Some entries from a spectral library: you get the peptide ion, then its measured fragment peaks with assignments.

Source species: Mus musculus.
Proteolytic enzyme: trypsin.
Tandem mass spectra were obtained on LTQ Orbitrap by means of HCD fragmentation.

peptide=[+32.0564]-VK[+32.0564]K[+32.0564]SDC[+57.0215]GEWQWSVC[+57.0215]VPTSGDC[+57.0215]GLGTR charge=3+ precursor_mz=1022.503
130.0653(24),
148.0971(17),
159.0921(24) = immonium W,
175.1188(15) = y1,
232.1101(6),
298.1146(5),
458.1869(6) = PTSGD internal,
500.7961(22) = b8^2+,
579.8397(7),
593.8389(15) = b9^2+,
602.3516(16),
643.8674(14),
654.4932(26) = b5,
657.8665(47) = b10^2+,
663.3256(40) = y6,
720.8907(6),
728.9091(8),
736.9123(6),
750.9072(7) = b11^2+,
785.4115(12) = b12-H2O^2+,
794.4293(6) = b12^2+,
794.9163(7),
835.3788(6) = y8,
878.4749(5),
922.3990(14) = y9,
972.5957(7) = a8,
1000.5895(35) = b8,
1024.4578(8) = y18-H2O^2+,
1076.4900(6),
1102.4885(9) = y11-H2O,
1103.4897(10) = y11-NH3,
1120.5054(100) = y11,
1158.6562(7),
1185.6541(6),
1186.6719(18) = b9,
1219.5725(9) = y12,
1314.7240(22) = b10,
1379.6102(19) = y13,
1440.7701(8),
1478.6866(6) = y14
Reliability: 0.90